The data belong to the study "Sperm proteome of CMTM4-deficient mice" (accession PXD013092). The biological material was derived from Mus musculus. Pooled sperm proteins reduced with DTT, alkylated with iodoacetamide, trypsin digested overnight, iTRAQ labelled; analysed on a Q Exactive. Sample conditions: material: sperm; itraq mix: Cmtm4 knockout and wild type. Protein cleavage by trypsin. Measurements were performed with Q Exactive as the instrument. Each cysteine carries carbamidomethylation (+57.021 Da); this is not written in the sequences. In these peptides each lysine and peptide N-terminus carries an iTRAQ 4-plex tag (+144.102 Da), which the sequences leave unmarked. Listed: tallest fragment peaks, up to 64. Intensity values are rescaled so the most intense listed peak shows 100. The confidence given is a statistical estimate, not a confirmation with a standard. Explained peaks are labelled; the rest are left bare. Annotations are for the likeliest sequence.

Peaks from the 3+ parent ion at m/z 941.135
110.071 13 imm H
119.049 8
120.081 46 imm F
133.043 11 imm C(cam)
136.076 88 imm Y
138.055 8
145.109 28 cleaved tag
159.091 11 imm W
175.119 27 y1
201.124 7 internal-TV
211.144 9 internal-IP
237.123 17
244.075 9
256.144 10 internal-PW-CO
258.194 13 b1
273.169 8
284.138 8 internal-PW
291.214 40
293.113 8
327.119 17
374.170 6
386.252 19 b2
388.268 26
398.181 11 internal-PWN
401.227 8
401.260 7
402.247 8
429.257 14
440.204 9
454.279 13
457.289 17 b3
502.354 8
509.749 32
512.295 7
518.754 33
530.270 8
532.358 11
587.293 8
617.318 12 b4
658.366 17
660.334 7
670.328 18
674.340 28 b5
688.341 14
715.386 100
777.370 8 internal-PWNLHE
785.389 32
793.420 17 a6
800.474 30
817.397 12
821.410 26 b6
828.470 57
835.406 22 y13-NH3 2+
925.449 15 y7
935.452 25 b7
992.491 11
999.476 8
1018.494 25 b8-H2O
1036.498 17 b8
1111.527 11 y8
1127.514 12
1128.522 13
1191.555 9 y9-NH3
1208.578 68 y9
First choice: LQACGFNTVTTYIPWNLHEQER
Conf.: 0.99
Calculated mass: 2820.3775 Da | Matched intensity: 48% | Backbone bonds with an ion: 12 of 21 | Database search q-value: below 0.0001 | Taxon: Mus musculus | Measured neutral mass: 2820.383 Da